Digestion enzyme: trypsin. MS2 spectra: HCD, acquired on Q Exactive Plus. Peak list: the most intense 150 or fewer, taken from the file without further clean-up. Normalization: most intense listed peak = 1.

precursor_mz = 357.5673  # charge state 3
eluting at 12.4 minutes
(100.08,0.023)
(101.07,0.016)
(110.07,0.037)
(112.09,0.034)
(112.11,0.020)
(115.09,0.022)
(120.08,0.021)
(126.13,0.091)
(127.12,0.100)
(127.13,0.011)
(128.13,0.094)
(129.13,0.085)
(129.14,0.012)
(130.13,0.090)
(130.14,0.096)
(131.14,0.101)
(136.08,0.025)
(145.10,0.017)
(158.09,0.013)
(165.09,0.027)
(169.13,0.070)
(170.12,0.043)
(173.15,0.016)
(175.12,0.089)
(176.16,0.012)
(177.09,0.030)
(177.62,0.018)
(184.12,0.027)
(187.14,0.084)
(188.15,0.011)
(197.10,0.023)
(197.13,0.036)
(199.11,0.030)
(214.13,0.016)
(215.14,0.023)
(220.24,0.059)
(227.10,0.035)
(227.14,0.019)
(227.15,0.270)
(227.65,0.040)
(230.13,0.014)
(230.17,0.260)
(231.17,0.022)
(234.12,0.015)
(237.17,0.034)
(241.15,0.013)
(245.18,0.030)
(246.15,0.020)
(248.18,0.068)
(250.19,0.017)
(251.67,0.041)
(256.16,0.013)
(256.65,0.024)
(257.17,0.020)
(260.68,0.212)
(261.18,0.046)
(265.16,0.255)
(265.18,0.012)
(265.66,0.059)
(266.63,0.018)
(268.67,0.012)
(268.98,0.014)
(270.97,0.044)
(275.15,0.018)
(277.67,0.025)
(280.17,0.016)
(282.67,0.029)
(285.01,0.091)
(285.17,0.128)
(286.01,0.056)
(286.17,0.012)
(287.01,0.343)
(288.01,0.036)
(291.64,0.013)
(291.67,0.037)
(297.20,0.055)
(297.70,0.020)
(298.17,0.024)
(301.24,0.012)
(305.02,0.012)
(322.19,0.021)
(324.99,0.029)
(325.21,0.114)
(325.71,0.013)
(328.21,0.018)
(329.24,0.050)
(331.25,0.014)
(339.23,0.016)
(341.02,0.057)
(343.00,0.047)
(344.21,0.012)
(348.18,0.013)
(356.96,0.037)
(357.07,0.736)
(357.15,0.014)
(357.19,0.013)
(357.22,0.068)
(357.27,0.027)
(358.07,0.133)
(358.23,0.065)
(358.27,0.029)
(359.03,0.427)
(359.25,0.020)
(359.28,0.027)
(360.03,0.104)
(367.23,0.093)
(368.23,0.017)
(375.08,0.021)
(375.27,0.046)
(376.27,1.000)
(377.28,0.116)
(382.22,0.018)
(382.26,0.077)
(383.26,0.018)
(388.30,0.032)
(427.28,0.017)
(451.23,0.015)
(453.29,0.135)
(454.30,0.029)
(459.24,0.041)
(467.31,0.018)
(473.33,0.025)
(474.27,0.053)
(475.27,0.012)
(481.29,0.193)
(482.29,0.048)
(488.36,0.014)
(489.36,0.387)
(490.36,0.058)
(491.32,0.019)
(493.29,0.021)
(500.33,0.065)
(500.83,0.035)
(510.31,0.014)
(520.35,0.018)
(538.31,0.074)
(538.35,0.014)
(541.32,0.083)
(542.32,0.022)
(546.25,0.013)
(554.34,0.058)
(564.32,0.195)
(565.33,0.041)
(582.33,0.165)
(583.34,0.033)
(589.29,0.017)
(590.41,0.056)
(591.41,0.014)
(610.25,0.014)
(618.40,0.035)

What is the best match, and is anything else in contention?
AGRPVTLK(tmt)
Posterior probability: 0.98

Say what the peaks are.
101.07,a(2)
112.09,immonium R-NH3
126.13,reporter ion
127.12,reporter ion
127.13,reporter ion
128.13,reporter ion
129.13,reporter ion
129.14,reporter ion
130.13,reporter ion
130.14,reporter ion
131.14,reporter ion
230.17,tag ion
231.17,tag ion M+1
241.15,b(5)^2+
245.18,y(2)^2+
257.17,a(3)
280.17,internal-PVT-H2O
282.67,b(6)-H2O^2+
285.17,b(3)
286.17,b(3) M+1
291.67,b(6)^2+
298.17,internal-PVT
358.27,y(1)-H2O
359.25,y(1)-NH3
376.27,y(1)
377.28,y(1) M+1
382.22,b(4)
453.29,a(5)
454.30,a(5) M+1
481.29,b(5)
482.29,b(5) M+1
489.36,y(2)
490.36,y(2) M+1
491.32,y(7)-H2O^2+
500.33,y(7)^2+
500.83,y(7)^2+ M+1
554.34,a(6)
564.32,b(6)-H2O
565.33,b(6)-H2O M+1
582.33,b(6)
583.34,b(6) M+1
590.41,y(3)
591.41,y(3) M+1

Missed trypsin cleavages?
No.

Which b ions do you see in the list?
b3, b4, b5 and b6.

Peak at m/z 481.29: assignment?
That's b(5) at m/z 481.29, in other words the first 5 residues (AGRPV), charge 1+.